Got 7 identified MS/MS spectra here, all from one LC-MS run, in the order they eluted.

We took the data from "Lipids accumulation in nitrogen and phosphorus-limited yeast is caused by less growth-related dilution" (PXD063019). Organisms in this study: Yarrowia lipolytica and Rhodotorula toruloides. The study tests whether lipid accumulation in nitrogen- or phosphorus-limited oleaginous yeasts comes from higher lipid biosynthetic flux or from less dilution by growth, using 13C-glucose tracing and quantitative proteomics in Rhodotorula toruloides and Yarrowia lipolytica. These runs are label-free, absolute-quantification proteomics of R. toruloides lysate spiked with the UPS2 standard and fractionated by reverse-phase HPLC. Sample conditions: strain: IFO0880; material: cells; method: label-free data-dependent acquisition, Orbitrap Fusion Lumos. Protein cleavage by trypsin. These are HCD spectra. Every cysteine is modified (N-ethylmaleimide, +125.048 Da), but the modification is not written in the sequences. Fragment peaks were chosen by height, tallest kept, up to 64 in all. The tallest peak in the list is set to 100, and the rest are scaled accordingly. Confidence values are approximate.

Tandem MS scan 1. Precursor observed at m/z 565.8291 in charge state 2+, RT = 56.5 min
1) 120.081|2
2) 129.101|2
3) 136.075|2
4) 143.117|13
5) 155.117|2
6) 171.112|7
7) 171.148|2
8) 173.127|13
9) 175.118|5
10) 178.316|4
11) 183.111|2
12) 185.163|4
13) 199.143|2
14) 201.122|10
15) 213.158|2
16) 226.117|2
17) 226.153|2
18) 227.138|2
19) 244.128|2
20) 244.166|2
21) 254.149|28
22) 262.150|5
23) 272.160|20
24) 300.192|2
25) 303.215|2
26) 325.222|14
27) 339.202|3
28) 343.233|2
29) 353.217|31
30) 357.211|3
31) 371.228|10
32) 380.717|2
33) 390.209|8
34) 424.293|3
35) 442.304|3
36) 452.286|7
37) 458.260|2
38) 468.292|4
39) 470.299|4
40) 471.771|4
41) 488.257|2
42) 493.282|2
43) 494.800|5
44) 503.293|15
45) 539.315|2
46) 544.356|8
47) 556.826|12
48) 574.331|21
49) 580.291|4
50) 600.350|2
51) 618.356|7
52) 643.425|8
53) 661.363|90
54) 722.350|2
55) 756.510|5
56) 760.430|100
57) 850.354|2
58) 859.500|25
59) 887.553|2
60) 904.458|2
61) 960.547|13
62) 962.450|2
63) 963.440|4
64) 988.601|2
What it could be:
1. GLTVVSALQSR - 0.99
Error: -1.7 ppm
Annotation:
1) 120.081|2 [n/a]
2) 129.101|2 [n/a]
3) 136.075|2 [n/a]
4) 143.117|13 [a2]
5) 155.117|2 [n/a]
6) 171.112|7 [b2]
7) 171.148|2 [VV-CO internal]
8) 173.127|13 [TV-CO internal]
9) 175.118|5 [y1]
10) 178.316|4 [n/a]
11) 183.111|2 [TV-H2O internal]
12) 185.163|4 [n/a]
13) 199.143|2 [VV internal]
14) 201.122|10 [TV internal]
15) 213.158|2 [n/a]
16) 226.117|2 [n/a]
17) 226.153|2 [n/a]
18) 227.138|2 [n/a]
19) 244.128|2 [n/a]
20) 244.166|2 [a3]
21) 254.149|28 [b3-H2O]
22) 262.150|5 [y2]
23) 272.160|20 [b3]
24) 300.192|2 [TVV internal]
25) 303.215|2 [n/a]
26) 325.222|14 [n/a]
27) 339.202|3 [n/a]
28) 343.233|2 [a4]
29) 353.217|31 [b4-H2O]
30) 357.211|3 [VVSA internal]
31) 371.228|10 [b4]
32) 380.717|2 [y7^2+]
33) 390.209|8 [y3]
34) 424.293|3 [n/a]
35) 442.304|3 [a5]
36) 452.286|7 [b5-H2O]
37) 458.260|2 [n/a]
38) 468.292|4 [n/a]
39) 470.299|4 [b5]
40) 471.771|4 [y9-H2O^2+]
41) 488.257|2 [n/a]
42) 493.282|2 [n/a]
43) 494.800|5 [n/a]
44) 503.293|15 [y4]
45) 539.315|2 [b6-H2O]
46) 544.356|8 [n/a]
47) 556.826|12 [precursor-H2O^2+]
48) 574.331|21 [y5]
49) 580.291|4 [n/a]
50) 600.350|2 [n/a]
51) 618.356|7 [n/a]
52) 643.425|8 [n/a]
53) 661.363|90 [y6]
54) 722.350|2 [n/a]
55) 756.510|5 [n/a]
56) 760.430|100 [y7]
57) 850.354|2 [n/a]
58) 859.500|25 [y8]
59) 887.553|2 [n/a]
60) 904.458|2 [n/a]
61) 960.547|13 [y9]
62) 962.450|2 [n/a]
63) 963.440|4 [n/a]
64) 988.601|2 [n/a]

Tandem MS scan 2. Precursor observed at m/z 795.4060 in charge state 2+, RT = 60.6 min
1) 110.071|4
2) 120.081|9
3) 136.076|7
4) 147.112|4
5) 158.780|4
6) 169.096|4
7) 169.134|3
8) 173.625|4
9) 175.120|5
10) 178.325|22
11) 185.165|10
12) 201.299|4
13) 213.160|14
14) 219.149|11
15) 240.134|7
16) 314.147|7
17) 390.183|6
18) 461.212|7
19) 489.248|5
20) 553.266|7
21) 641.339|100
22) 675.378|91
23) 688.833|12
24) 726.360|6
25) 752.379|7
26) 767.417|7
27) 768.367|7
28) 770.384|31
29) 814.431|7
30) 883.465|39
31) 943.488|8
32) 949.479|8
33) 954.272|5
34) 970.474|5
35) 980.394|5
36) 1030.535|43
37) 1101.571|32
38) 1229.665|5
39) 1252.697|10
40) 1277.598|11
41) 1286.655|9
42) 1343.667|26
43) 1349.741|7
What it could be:
1. VFGGQAFLEPGPTNR - 0.99
Error: -1.5 ppm
Annotation:
1) 110.071|4 [n/a]
2) 120.081|9 [Imm-F]
3) 136.076|7 [n/a]
4) 147.112|4 [n/a]
5) 158.780|4 [n/a]
6) 169.096|4 [n/a]
7) 169.134|3 [n/a]
8) 173.625|4 [n/a]
9) 175.120|5 [y1]
10) 178.325|22 [n/a]
11) 185.165|10 [n/a]
12) 201.299|4 [n/a]
13) 213.160|14 [n/a]
14) 219.149|11 [a2]
15) 240.134|7 [n/a]
16) 314.147|7 [GGQA internal]
17) 390.183|6 [n/a]
18) 461.212|7 [n/a]
19) 489.248|5 [b5]
20) 553.266|7 [n/a]
21) 641.339|100 [y6]
22) 675.378|91 [n/a]
23) 688.833|12 [n/a]
24) 726.360|6 [n/a]
25) 752.379|7 [n/a]
26) 767.417|7 [n/a]
27) 768.367|7 [n/a]
28) 770.384|31 [y7]
29) 814.431|7 [n/a]
30) 883.465|39 [y8]
31) 943.488|8 [n/a]
32) 949.479|8 [b9]
33) 954.272|5 [n/a]
34) 970.474|5 [n/a]
35) 980.394|5 [n/a]
36) 1030.535|43 [y9]
37) 1101.571|32 [y10]
38) 1229.665|5 [n/a]
39) 1252.697|10 [n/a]
40) 1277.598|11 [n/a]
41) 1286.655|9 [y12]
42) 1343.667|26 [y13]
43) 1349.741|7 [n/a]

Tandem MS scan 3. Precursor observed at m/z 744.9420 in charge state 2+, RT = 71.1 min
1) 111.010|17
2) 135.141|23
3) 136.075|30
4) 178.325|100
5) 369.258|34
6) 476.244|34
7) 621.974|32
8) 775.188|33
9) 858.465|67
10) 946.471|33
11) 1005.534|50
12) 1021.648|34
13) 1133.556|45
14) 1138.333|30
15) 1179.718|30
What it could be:
1. VIRPLESLLTGYK - 0.90
Error: -1.2 ppm
Annotation:
1) 111.010|17 [n/a]
2) 135.141|23 [n/a]
3) 136.075|30 [Imm-Y]
4) 178.325|100 [n/a]
5) 369.258|34 [b3]
6) 476.244|34 [n/a]
7) 621.974|32 [n/a]
8) 775.188|33 [n/a]
9) 858.465|67 [n/a]
10) 946.471|33 [n/a]
11) 1005.534|50 [n/a]
12) 1021.648|34 [b9]
13) 1133.556|45 [n/a]
14) 1138.333|30 [n/a]
15) 1179.718|30 [b11]

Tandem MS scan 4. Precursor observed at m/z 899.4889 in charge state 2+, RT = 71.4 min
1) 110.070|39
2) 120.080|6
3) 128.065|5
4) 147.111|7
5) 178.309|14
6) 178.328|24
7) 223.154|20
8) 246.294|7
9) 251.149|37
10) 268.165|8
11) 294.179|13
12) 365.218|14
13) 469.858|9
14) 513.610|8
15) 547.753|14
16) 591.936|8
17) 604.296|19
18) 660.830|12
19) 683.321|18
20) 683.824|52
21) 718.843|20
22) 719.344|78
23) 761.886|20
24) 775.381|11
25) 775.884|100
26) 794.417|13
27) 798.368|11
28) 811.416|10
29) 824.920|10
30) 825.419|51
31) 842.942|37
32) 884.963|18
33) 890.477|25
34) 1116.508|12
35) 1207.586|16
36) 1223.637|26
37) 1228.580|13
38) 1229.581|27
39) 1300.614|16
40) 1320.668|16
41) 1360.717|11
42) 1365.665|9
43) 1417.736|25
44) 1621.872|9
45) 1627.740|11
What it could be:
1. IPAVGHSSTDELLIAFK - 0.99
Error: -2.2 ppm
Annotation:
1) 110.070|39 [Imm-H]
2) 120.080|6 [Imm-F]
3) 128.065|5 [n/a]
4) 147.111|7 [y1]
5) 178.309|14 [n/a]
6) 178.328|24 [n/a]
7) 223.154|20 [n/a]
8) 246.294|7 [n/a]
9) 251.149|37 [n/a]
10) 268.165|8 [PAV internal]
11) 294.179|13 [y2]
12) 365.218|14 [y3]
13) 469.858|9 [n/a]
14) 513.610|8 [n/a]
15) 547.753|14 [b11^2+]
16) 591.936|8 [n/a]
17) 604.296|19 [b12^2+]
18) 660.830|12 [b13^2+]
19) 683.321|18 [n/a]
20) 683.824|52 [n/a]
21) 718.843|20 [n/a]
22) 719.344|78 [n/a]
23) 761.886|20 [n/a]
24) 775.381|11 [n/a]
25) 775.884|100 [n/a]
26) 794.417|13 [y15^2+]
27) 798.368|11 [n/a]
28) 811.416|10 [n/a]
29) 824.920|10 [n/a]
30) 825.419|51 [n/a]
31) 842.942|37 [y16^2+]
32) 884.963|18 [n/a]
33) 890.477|25 [precursor-H2O^2+]
34) 1116.508|12 [n/a]
35) 1207.586|16 [b12]
36) 1223.637|26 [y11]
37) 1228.580|13 [n/a]
38) 1229.581|27 [n/a]
39) 1300.614|16 [n/a]
40) 1320.668|16 [b13]
41) 1360.717|11 [y12]
42) 1365.665|9 [n/a]
43) 1417.736|25 [y13]
44) 1621.872|9 [n/a]
45) 1627.740|11 [n/a]

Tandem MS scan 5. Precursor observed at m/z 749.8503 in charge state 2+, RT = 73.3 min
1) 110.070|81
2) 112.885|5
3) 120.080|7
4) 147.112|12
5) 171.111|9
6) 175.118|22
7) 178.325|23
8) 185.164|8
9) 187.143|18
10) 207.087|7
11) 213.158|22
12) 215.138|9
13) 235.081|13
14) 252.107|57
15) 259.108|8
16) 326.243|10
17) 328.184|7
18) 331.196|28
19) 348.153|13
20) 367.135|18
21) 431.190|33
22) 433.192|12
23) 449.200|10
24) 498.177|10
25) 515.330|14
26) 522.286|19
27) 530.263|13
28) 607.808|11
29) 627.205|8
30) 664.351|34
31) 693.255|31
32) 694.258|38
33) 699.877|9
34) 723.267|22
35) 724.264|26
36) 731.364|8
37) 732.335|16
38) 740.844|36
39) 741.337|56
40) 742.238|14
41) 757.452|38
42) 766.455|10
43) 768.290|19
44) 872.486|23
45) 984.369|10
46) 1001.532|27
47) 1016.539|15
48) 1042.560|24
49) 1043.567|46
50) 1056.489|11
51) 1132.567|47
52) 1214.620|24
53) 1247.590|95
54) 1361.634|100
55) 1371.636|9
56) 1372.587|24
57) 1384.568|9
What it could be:
1. HNDMEDLENLLR - 0.99
Error: -1.4 ppm
Annotation:
1) 110.070|81 [Imm-H]
2) 112.885|5 [n/a]
3) 120.080|7 [n/a]
4) 147.112|12 [n/a]
5) 171.111|9 [n/a]
6) 175.118|22 [y1]
7) 178.325|23 [n/a]
8) 185.164|8 [n/a]
9) 187.143|18 [n/a]
10) 207.087|7 [n/a]
11) 213.158|22 [n/a]
12) 215.138|9 [n/a]
13) 235.081|13 [b2-NH3]
14) 252.107|57 [b2]
15) 259.108|8 [n/a]
16) 326.243|10 [n/a]
17) 328.184|7 [n/a]
18) 331.196|28 [n/a]
19) 348.153|13 [n/a]
20) 367.135|18 [b3]
21) 431.190|33 [n/a]
22) 433.192|12 [n/a]
23) 449.200|10 [n/a]
24) 498.177|10 [b4]
25) 515.330|14 [y4]
26) 522.286|19 [n/a]
27) 530.263|13 [n/a]
28) 607.808|11 [n/a]
29) 627.205|8 [n/a]
30) 664.351|34 [n/a]
31) 693.255|31 [n/a]
32) 694.258|38 [n/a]
33) 699.877|9 [n/a]
34) 723.267|22 [n/a]
35) 724.264|26 [n/a]
36) 731.364|8 [n/a]
37) 732.335|16 [n/a]
38) 740.844|36 [precursor-H2O^2+]
39) 741.337|56 [precursor-NH3^2+]
40) 742.238|14 [b6]
41) 757.452|38 [y6]
42) 766.455|10 [n/a]
43) 768.290|19 [n/a]
44) 872.486|23 [y7]
45) 984.369|10 [b8]
46) 1001.532|27 [y8]
47) 1016.539|15 [n/a]
48) 1042.560|24 [n/a]
49) 1043.567|46 [n/a]
50) 1056.489|11 [n/a]
51) 1132.567|47 [y9]
52) 1214.620|24 [n/a]
53) 1247.590|95 [y10]
54) 1361.634|100 [y11]
55) 1371.636|9 [n/a]
56) 1372.587|24 [n/a]
57) 1384.568|9 [n/a]

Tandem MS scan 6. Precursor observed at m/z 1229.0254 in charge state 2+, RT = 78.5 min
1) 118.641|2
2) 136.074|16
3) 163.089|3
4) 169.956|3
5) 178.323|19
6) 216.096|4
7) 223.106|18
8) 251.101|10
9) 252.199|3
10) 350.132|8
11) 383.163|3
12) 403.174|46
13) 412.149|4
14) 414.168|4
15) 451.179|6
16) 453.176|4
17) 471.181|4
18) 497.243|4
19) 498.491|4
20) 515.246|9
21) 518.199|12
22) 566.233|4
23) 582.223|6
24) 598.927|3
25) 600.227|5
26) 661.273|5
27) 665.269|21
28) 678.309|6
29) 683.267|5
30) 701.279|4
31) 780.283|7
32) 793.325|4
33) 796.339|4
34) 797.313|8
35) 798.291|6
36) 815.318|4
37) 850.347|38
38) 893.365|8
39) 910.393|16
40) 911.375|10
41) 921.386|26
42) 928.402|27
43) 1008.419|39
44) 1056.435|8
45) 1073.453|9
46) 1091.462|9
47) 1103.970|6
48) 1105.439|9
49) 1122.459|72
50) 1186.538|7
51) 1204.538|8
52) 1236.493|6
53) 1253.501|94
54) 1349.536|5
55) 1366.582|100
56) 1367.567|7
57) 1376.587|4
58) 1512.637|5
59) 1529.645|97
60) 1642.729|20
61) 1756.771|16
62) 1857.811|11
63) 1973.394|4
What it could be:
1. SYYGETNLYLMNSAGQFDCR - 0.99
Error: -2.1 ppm
Annotation:
1) 118.641|2 [n/a]
2) 136.074|16 [Imm-Y]
3) 163.089|3 [n/a]
4) 169.956|3 [n/a]
5) 178.323|19 [n/a]
6) 216.096|4 [TN internal]
7) 223.106|18 [a2]
8) 251.101|10 [b2]
9) 252.199|3 [n/a]
10) 350.132|8 [YGE internal]
11) 383.163|3 [n/a]
12) 403.174|46 [y2]
13) 412.149|4 [n/a]
14) 414.168|4 [b3]
15) 451.179|6 [YGET internal]
16) 453.176|4 [b4-H2O]
17) 471.181|4 [b4]
18) 497.243|4 [n/a]
19) 498.491|4 [n/a]
20) 515.246|9 [n/a]
21) 518.199|12 [y3]
22) 566.233|4 [n/a]
23) 582.223|6 [b5-H2O]
24) 598.927|3 [n/a]
25) 600.227|5 [b5]
26) 661.273|5 [n/a]
27) 665.269|21 [y4]
28) 678.309|6 [n/a]
29) 683.267|5 [b6-H2O]
30) 701.279|4 [b6]
31) 780.283|7 [n/a]
32) 793.325|4 [y5]
33) 796.339|4 [n/a]
34) 797.313|8 [b7-H2O]
35) 798.291|6 [b7-NH3]
36) 815.318|4 [b7]
37) 850.347|38 [y6]
38) 893.365|8 [n/a]
39) 910.393|16 [b8-H2O]
40) 911.375|10 [b8-NH3]
41) 921.386|26 [y7]
42) 928.402|27 [b8]
43) 1008.419|39 [y8]
44) 1056.435|8 [n/a]
45) 1073.453|9 [b9-H2O]
46) 1091.462|9 [b9]
47) 1103.970|6 [y18^2+]
48) 1105.439|9 [y9-NH3]
49) 1122.459|72 [y9]
50) 1186.538|7 [b10-H2O]
51) 1204.538|8 [b10]
52) 1236.493|6 [n/a]
53) 1253.501|94 [y10]
54) 1349.536|5 [n/a]
55) 1366.582|100 [y11]
56) 1367.567|7 [n/a]
57) 1376.587|4 [n/a]
58) 1512.637|5 [n/a]
59) 1529.645|97 [y12]
60) 1642.729|20 [y13]
61) 1756.771|16 [y14]
62) 1857.811|11 [y15]
63) 1973.394|4 [n/a]

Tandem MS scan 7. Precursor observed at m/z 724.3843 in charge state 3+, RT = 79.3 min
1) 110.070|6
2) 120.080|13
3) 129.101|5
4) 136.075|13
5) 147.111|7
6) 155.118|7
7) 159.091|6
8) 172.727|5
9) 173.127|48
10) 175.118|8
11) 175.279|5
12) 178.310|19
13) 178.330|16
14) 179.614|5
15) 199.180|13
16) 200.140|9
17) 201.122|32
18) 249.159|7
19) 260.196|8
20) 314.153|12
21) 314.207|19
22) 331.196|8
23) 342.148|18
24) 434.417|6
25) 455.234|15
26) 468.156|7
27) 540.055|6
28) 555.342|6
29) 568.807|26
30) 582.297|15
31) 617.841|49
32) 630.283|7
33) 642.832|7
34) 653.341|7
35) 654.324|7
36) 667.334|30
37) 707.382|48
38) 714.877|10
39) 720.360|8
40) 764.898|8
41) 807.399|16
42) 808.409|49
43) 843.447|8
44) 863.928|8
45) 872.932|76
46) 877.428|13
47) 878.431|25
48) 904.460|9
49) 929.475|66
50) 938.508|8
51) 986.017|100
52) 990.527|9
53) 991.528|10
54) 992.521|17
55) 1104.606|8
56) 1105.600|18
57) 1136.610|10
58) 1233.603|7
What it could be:
1. TVLLESDPSEEERLEALLK - 0.90
Error: -2.7 ppm
Annotation:
1) 110.070|6 [n/a]
2) 120.080|13 [n/a]
3) 129.101|5 [y1-H2O]
4) 136.075|13 [n/a]
5) 147.111|7 [y1]
6) 155.118|7 [n/a]
7) 159.091|6 [n/a]
8) 172.727|5 [n/a]
9) 173.127|48 [a2]
10) 175.118|8 [n/a]
11) 175.279|5 [n/a]
12) 178.310|19 [n/a]
13) 178.330|16 [n/a]
14) 179.614|5 [n/a]
15) 199.180|13 [n/a]
16) 200.140|9 [n/a]
17) 201.122|32 [b2]
18) 249.159|7 [n/a]
19) 260.196|8 [y2]
20) 314.153|12 [n/a]
21) 314.207|19 [b3]
22) 331.196|8 [n/a]
23) 342.148|18 [n/a]
24) 434.417|6 [n/a]
25) 455.234|15 [n/a]
26) 468.156|7 [n/a]
27) 540.055|6 [n/a]
28) 555.342|6 [n/a]
29) 568.807|26 [n/a]
30) 582.297|15 [n/a]
31) 617.841|49 [n/a]
32) 630.283|7 [n/a]
33) 642.832|7 [n/a]
34) 653.341|7 [n/a]
35) 654.324|7 [n/a]
36) 667.334|30 [n/a]
37) 707.382|48 [y12^2+]
38) 714.877|10 [n/a]
39) 720.360|8 [n/a]
40) 764.898|8 [y13^2+]
41) 807.399|16 [n/a]
42) 808.409|49 [y14^2+]
43) 843.447|8 [n/a]
44) 863.928|8 [y15-H2O^2+]
45) 872.932|76 [y15^2+]
46) 877.428|13 [n/a]
47) 878.431|25 [n/a]
48) 904.460|9 [n/a]
49) 929.475|66 [y16^2+]
50) 938.508|8 [n/a]
51) 986.017|100 [y17^2+]
52) 990.527|9 [n/a]
53) 991.528|10 [n/a]
54) 992.521|17 [n/a]
55) 1104.606|8 [n/a]
56) 1105.600|18 [n/a]
57) 1136.610|10 [n/a]
58) 1233.603|7 [n/a]